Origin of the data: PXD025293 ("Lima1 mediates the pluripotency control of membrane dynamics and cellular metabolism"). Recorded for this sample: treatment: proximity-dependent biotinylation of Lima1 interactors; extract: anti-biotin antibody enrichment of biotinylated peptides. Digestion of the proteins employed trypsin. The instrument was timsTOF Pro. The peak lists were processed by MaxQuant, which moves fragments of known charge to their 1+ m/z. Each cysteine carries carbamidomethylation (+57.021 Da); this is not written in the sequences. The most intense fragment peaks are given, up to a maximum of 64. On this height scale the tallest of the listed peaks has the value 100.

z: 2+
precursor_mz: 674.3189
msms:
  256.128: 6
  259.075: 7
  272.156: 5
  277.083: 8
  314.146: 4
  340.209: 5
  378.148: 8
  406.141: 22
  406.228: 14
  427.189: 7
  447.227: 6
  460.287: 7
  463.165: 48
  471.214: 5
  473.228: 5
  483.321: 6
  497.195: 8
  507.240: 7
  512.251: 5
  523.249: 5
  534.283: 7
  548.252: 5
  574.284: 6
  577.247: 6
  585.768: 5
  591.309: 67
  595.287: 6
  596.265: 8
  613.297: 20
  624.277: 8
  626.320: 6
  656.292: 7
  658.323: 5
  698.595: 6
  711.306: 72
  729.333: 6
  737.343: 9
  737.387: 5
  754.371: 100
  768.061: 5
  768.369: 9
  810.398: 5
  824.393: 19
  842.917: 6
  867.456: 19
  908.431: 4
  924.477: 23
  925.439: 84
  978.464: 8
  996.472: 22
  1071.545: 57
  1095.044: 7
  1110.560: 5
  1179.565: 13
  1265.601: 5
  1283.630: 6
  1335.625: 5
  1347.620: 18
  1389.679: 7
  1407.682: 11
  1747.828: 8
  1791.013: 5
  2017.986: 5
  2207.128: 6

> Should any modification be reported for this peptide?
Yep: oxidation on M2.

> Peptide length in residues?
12 residues in total.

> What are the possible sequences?
* EM(ox)FGLYGQTTGK [0.99]

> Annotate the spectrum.
y7 754.371; y6 591.309; y10 1071.545; b4-H2O 463.165; y9 924.477; b3-H2O 406.141; y8 867.456; parent 1347.620; y4 406.228; y7-NH3 737.343; b2 277.083; b2-H2O 259.075; y5 534.283; y6-NH3 574.284

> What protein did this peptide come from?
Small COPII coat GTPase SAR1B (Sar1b, Q9CQC9), residues 149 to 160.

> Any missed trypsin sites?
No missed cleavages.